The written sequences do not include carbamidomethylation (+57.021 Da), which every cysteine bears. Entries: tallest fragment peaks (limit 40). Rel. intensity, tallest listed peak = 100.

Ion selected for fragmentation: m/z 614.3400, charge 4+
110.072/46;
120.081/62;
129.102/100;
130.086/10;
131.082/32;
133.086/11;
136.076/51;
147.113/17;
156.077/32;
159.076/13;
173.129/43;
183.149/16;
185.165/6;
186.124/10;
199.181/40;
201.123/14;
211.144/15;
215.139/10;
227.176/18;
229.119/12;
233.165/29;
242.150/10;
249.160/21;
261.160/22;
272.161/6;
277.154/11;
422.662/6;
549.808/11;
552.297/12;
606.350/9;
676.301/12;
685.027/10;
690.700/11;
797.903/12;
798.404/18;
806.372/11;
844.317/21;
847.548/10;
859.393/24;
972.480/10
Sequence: SAIIFSIKPLQFHIFAEDQLH (probable)
Mods: none
Formula: C117H176N28O30
Calculated monoisotopic mass: 2453.3107 Da
Mass error: +8.2 ppm
From protein: Glucoside xylosyltransferase 1 (GXYLT1, Q4G148)
Protein positions: 136-156
Neutral mass: 2453.331 Da
Fragment assignments: {"imm. F": 120.081, "imm. H": 110.072, "y1": 156.077, "a2": 131.082, "y7": 859.393, "y13 2+ isotope": 798.404, "b2": 159.076, "y13 2+": 797.903, "y17 3+": 690.700, "y8": 972.480, "b3": 272.161}

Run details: Sample organism: Homo sapiens. Fragmentation | HCD.